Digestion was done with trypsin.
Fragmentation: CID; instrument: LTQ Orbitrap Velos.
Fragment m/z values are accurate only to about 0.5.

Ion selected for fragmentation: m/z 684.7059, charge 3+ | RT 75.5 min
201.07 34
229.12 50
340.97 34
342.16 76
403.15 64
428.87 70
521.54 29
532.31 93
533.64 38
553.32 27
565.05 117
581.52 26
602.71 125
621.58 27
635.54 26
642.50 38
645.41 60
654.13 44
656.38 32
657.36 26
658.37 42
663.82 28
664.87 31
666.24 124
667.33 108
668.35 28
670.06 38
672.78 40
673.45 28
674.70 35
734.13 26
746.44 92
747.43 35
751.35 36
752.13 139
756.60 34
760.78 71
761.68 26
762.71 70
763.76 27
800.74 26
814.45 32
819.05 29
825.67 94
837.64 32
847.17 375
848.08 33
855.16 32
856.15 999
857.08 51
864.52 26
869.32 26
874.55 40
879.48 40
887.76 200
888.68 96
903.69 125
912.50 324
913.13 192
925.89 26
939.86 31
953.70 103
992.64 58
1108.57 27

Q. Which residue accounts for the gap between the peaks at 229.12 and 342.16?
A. Gap of 113.04 observed, consistent with residue mass 113.08 for leucine or isoleucine (L/I).

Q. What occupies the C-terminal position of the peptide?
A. Lysine, i.e. K.

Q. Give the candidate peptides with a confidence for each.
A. DILPPETILWQTIEGQAK
Confidence: 99%
Next best: n/a

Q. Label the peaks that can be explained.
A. 229.12 b2, 342.16 b3, 532.31 y5, 645.41 y6, 746.44 y7, 747.43 y7 13C, 752.13 b13-H2O 2+, 825.67 b14 2+, 847.17 y15-H2O 2+, 856.15 y15 2+, 874.55 y8, 879.48 b8, 903.69 y16-H2O 2+, 912.50 y16 2+, 953.70 b17 2+, 992.64 b9

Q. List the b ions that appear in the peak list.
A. b2, b3, b8, b9, b14 and b17.